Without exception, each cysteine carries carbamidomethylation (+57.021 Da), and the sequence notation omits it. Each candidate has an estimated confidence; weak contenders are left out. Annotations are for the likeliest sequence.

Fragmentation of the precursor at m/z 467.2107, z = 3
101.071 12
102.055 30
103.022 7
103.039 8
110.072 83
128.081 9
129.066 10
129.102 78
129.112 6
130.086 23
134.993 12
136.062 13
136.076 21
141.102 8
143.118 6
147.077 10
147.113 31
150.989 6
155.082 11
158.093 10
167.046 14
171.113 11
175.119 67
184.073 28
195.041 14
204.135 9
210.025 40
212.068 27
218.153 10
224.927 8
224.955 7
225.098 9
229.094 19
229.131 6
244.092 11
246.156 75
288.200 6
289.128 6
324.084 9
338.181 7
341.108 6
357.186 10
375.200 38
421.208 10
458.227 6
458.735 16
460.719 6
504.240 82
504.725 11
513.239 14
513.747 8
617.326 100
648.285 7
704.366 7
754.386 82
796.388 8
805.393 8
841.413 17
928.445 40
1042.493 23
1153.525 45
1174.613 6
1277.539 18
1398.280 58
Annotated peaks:
175.119  y1+
246.156  y2+
375.200  y3+
504.240  y4+
617.326  y5+
754.386  y6+
841.413  y7+
421.208  y7++
928.445  y8+
1042.493  y9+
229.094  b2+
158.093  y1-NH3+
229.131  y2-NH3+
357.186  y3-H2O+
513.239  y9-NH3++
1153.525  y10-H2O+
212.068  b2-NH3+
341.108  b3-NH3+
225.098  internal-SH
244.092  internal-NE
338.181  internal-SHL
102.055  Imm-E
110.072  Imm-H
129.112  Imm-R
Proposed peptide: NNENSSHLEEAR - 99%
Mods: none
Monoisotopic mass: 1398.6124 Da
Backbone bonds with an ion: 10 of 11
Protein match: Suppressor of yeast profilin deletion (SYP1, P25623)
Location: 163-174
Taxon: Saccharomyces cerevisiae
Order not fixed by the main ion series: none

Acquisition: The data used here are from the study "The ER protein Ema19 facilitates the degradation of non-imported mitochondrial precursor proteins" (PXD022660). The study covers Chlamydomonas reinhardtii and Saccharomyces cerevisiae. Sample details: material: cell lysate; medium: full medium with 2% glucose; extract: GFP-Trap co-immunoprecipitation, on-bead tryptic digest. Enzymatic digestion was performed using trypsin. Measurements were performed with Q Exactive HF as the instrument. These are deconvoluted peaks, so an ion of higher charge, the precursor included, can appear at its 1+ m/z.